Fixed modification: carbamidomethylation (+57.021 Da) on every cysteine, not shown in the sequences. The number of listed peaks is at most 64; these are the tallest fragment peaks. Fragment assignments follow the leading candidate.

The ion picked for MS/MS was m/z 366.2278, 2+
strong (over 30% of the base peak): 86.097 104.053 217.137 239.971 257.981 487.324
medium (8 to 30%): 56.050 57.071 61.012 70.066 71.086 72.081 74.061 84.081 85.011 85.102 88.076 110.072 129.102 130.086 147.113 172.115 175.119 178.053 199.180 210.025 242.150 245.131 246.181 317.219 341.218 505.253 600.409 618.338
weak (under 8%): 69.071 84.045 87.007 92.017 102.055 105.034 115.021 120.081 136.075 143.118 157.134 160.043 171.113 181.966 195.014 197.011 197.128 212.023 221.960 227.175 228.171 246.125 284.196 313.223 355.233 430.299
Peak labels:
ion	m/z
y_1	147.113
y_2	246.181
y_3	317.219
y_4	430.299
y_5	487.324
y_6	600.409
b_2	245.131
y_1-H2O	129.102
y_1-NH3	130.086
y_2-H2O	228.171
a_2	217.137
int(LG-CO)	143.118
int(LG)	171.113
int(GLA)	242.150
int(LGL)	284.196
int(GLAV)	341.218
int(LGLA)	355.233
immonium V	72.081
immonium K-NH3	84.081
immonium L/I	86.097
immonium M	104.053
First choice: MLGLAVK
Estimated confidence: 99%
Modifications: none; Precursor mass error: -0.1 ppm; Backbone bonds with an ion: 6 of 6; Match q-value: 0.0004; Protein match: Prohibitin (Phb2, A8DYI6); Position in protein: 238-244; Protein's organism: Drosophila melanogaster; Measured neutral mass: 730.441 Da; Stretches of unproven order: none

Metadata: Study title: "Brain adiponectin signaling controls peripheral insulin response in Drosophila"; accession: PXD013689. Source species: Drosophila melanogaster. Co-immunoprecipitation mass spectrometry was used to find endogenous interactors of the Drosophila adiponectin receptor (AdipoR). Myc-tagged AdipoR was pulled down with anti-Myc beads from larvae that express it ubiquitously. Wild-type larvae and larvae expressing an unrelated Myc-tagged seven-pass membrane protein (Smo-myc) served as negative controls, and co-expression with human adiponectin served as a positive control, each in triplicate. Conditions of this sample: material: whole larvae lysate; extract: anti-Myc immunoprecipitation. Cleaved with trypsin. Which instrument? Q Exactive.